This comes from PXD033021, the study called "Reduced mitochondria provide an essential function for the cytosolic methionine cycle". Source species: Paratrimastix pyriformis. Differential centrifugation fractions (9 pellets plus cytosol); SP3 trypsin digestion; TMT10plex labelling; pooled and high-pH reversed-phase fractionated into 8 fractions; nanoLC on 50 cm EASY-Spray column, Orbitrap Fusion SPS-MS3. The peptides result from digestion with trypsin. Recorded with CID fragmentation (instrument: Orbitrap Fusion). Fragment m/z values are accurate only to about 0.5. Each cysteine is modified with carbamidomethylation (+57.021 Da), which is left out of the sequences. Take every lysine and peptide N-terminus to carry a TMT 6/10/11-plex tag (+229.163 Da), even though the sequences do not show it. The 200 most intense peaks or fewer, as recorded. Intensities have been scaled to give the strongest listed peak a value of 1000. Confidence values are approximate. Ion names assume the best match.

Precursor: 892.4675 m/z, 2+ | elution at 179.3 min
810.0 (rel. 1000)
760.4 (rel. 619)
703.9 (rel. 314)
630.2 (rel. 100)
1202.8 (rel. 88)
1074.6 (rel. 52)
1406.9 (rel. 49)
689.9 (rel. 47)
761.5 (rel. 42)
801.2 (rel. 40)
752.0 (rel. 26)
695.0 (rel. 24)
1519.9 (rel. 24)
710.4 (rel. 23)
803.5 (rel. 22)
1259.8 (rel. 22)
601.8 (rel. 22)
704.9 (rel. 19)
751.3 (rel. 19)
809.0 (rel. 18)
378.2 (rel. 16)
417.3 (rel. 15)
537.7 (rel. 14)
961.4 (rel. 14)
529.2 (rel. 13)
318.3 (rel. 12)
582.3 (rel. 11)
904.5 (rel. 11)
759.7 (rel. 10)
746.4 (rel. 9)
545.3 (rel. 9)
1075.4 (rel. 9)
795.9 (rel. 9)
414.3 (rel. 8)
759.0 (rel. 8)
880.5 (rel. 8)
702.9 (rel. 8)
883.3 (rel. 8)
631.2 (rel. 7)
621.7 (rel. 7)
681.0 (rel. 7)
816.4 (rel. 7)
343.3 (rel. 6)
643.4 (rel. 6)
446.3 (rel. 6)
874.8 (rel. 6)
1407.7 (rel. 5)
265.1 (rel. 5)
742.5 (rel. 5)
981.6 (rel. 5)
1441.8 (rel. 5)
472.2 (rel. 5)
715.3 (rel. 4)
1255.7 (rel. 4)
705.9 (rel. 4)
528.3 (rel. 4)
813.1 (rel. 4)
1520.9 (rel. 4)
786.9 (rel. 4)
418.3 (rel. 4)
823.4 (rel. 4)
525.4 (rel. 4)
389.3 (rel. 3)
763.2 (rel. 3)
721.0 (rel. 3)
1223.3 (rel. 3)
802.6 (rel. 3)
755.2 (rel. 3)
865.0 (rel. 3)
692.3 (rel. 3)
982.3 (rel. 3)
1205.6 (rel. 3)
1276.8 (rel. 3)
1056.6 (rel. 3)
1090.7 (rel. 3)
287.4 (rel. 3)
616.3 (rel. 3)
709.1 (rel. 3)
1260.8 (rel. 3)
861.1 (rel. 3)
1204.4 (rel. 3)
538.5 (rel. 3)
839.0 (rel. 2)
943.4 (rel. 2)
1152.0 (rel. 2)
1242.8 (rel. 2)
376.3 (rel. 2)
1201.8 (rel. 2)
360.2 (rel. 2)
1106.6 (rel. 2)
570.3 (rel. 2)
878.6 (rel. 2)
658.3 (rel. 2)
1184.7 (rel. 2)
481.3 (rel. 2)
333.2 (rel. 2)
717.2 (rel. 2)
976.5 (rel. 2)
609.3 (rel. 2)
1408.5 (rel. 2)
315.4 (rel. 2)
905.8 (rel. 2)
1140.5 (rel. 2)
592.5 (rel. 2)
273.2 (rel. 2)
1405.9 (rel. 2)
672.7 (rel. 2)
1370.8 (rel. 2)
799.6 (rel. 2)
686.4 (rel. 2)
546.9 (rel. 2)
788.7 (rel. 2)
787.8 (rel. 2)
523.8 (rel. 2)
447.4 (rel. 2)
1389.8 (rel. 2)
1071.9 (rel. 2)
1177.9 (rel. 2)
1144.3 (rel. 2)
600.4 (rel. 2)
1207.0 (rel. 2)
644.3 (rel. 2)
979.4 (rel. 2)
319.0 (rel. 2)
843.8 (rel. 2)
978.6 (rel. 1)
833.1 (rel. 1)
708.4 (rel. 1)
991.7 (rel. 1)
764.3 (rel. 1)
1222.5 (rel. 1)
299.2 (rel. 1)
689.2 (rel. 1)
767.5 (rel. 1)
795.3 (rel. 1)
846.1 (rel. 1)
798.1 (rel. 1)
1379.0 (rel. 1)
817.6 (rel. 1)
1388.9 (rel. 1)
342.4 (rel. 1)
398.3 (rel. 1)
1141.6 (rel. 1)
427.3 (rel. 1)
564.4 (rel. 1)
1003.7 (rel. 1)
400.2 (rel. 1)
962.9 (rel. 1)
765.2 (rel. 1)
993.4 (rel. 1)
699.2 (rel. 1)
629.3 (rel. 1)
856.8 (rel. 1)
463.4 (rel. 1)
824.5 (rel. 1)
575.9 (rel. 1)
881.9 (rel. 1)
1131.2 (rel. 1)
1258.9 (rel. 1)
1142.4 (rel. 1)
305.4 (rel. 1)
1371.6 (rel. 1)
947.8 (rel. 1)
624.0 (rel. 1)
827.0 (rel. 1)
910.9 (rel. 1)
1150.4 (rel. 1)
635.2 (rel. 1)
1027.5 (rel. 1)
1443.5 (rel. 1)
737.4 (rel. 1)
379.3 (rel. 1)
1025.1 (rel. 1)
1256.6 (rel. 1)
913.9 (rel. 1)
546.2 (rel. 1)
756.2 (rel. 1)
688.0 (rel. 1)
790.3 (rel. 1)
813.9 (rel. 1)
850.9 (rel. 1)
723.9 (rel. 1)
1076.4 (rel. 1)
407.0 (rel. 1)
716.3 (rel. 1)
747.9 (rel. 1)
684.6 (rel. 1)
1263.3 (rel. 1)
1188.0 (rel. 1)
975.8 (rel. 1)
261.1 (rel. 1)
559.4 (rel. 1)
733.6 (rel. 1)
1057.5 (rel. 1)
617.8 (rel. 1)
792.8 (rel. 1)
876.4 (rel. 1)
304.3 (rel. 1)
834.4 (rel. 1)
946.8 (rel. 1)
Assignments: 710.4 y6, 803.5 b5, 1074.6 b8, 1202.8 b9, 1259.8 b10, 1406.9 b11, 1519.9 b12, 1075.4 b8 13C, 1260.8 b10 13C, 1407.7 b11 13C, 1520.9 b12 13C
Peptide matches:
* LADNCTGLQGFLVF 90%
Modified residues: only the fixed ones
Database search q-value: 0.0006
Specificity: one end was not made by the enzyme